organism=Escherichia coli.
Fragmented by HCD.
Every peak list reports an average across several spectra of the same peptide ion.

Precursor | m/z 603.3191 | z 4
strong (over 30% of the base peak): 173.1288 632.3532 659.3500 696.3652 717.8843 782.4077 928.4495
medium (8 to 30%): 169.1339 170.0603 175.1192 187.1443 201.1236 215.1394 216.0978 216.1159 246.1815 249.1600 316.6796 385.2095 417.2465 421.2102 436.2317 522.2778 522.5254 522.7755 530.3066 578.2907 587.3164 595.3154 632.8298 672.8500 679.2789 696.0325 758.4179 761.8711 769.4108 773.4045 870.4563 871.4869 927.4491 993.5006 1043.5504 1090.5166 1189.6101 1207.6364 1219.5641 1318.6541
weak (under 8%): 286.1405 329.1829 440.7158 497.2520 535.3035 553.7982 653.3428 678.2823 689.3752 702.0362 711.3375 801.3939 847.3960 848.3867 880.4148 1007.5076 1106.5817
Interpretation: SIQPAM(ox)LR(me3)DDEILTHPVFNR (strong, 90%)
Formula: C106H172N30O32S | Theoretical neutral mass: 2409.2475 Da | Cleavages seen: 8 of 19 | Source protein: Glycine dehydrogenase (decarboxylating) (gcvP, P33195) | Residues the ladder does not order: S1-I2, P4-L13, F18-N19
Fragment matches: {"a2": 173.1288, "y1": 175.1192, "b2": 201.1236, "y5++": 316.6796, "b3": 329.1829, "y6++": 385.2095, "y3": 436.2317, "internal AM(ox)LR(me3)": 530.3066, "y4": 535.3035, "precursor-CH4SO++++": 587.3164, "y5": 632.3532, "y6": 769.4108, "y7": 870.4563}